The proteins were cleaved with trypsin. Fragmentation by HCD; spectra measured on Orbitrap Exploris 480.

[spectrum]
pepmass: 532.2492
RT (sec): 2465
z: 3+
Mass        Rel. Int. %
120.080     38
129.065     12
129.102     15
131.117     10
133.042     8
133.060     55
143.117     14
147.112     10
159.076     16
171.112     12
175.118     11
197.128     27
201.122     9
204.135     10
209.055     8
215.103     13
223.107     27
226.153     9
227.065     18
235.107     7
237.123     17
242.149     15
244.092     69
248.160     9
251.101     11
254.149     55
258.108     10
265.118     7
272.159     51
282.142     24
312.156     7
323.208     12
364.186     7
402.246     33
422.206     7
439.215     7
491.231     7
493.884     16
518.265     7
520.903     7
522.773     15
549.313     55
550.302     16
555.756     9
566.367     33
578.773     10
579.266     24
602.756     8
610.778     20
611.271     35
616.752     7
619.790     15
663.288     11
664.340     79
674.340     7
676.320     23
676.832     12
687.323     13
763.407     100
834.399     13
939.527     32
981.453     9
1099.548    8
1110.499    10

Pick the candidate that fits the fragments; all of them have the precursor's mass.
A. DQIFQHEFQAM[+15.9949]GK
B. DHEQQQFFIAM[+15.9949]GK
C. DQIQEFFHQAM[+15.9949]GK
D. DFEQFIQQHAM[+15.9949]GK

Answer: C
b and y ions matched to peaks: 6 for A, 3 for B, 12 for C and 4 for D.

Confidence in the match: very high, 99%
Explained peaks: b2 (244.09); immonium F (120.08); y10-NH3^2 (611.27); y11^2 (676.32); y10-H2O^2 (610.78); b2-NH3 (227.07); y1-H2O (129.10); y10^2 (619.79); y7 (834.40); y6 (687.32); y2 (204.14); y1 (147.11); y9 (1110.50); y9^2 (555.76); y8 (981.45); y8^2 (491.23); y4 (422.21)